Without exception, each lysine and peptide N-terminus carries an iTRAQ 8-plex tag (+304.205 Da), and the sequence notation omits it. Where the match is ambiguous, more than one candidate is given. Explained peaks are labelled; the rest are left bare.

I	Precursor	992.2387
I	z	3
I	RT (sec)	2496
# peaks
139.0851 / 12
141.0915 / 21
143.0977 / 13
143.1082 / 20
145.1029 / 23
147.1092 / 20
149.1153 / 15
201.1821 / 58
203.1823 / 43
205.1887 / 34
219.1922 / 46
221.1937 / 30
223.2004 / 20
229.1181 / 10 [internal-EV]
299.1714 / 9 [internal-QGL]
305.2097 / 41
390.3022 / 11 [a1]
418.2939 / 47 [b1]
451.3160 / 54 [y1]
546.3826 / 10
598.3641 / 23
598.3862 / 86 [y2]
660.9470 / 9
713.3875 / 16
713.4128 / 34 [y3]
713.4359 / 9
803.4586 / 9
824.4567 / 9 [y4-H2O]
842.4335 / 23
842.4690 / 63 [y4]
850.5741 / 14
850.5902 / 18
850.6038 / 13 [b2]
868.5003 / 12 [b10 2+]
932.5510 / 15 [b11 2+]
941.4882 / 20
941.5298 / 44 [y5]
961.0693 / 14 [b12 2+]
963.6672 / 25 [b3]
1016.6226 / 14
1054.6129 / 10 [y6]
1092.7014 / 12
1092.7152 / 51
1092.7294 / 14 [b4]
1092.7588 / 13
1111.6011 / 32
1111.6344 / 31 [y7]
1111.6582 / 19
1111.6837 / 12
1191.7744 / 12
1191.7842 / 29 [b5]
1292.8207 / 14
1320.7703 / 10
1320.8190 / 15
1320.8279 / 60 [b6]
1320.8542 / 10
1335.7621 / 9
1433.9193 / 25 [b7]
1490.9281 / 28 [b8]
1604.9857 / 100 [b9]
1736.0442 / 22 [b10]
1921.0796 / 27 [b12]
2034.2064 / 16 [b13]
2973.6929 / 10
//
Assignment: LKLEVELGNMQGLVEDFK
Posterior probability: 99%
Could also be: n/a
Chemical formula: C113[13C]21H224N31[15N]3O38S
Calculated mass: 2973.6977 Da
Precursor error: -1.2 ppm
Bond coverage: 17 of 17
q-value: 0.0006
Protein: Keratin, type II cytoskeletal 8 (KRT8, A0ABI8AMH6)
Location: 204-221
Neutral mass: 2973.694 Da

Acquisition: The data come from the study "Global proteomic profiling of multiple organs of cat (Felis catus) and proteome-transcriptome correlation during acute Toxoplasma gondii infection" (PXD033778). Species sampled: Felis catus. Conditions of this sample: time: 7 days post-infection. enzyme=trypsin. Spectra from TripleTOF 5600.